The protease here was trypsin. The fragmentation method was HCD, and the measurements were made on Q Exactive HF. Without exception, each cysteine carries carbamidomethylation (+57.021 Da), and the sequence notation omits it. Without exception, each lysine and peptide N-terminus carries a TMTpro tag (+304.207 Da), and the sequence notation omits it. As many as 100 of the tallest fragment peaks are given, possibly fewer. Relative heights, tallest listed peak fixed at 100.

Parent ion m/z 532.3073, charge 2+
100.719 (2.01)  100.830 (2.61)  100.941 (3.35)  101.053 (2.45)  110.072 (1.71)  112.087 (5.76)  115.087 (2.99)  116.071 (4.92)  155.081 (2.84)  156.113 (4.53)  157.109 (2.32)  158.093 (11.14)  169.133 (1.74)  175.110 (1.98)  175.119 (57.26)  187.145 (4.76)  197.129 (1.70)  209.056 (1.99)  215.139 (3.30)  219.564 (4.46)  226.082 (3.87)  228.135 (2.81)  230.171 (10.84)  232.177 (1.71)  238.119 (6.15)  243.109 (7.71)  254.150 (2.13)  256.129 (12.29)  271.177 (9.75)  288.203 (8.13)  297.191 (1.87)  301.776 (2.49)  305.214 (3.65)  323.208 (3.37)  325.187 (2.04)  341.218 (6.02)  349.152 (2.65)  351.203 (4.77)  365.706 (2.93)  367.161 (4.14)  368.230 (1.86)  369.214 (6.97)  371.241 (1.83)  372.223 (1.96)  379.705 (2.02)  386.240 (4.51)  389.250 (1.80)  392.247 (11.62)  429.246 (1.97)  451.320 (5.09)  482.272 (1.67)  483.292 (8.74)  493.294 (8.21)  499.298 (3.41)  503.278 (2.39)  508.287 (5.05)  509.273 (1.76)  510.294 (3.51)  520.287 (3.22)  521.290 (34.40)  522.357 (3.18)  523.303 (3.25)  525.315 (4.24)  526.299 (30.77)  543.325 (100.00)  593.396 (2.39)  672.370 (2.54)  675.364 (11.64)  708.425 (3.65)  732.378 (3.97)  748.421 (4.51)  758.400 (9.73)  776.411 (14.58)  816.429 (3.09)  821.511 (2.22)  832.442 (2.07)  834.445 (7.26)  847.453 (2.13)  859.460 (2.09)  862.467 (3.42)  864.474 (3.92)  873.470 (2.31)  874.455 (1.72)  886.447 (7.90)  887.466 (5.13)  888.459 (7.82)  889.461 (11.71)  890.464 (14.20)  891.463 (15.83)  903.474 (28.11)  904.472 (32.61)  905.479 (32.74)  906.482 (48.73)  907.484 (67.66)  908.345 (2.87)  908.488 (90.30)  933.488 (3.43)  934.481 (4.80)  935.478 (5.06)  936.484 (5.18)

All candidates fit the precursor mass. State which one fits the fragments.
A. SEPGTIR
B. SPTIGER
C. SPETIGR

A, which is SEPGTIR.

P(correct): 0.98
Fragment ions: Imm-R-NH3 = 112.087, y1-H2O = 157.109, y1-NH3 = 158.093, y1 = 175.119, internal PGT-H2O = 238.119, internal PGT = 256.129, y2-NH3 = 271.177, y2 = 288.203, cleaved tag = 305.214, internal PGTI = 369.214, y3-H2O = 371.241, y3-NH3 = 372.223, y3 = 389.250, b1 = 392.247, y4-NH3 = 429.246, a2 = 493.294, b2-H2O = 503.278, b2 = 521.290, p-H2O++ = 523.303, y5-H2O = 525.315, y5-NH3 = 526.299, y5 = 543.325, y6 = 672.370, b4 = 675.364, a5 = 748.421, b5-H2O = 758.400, b5 = 776.411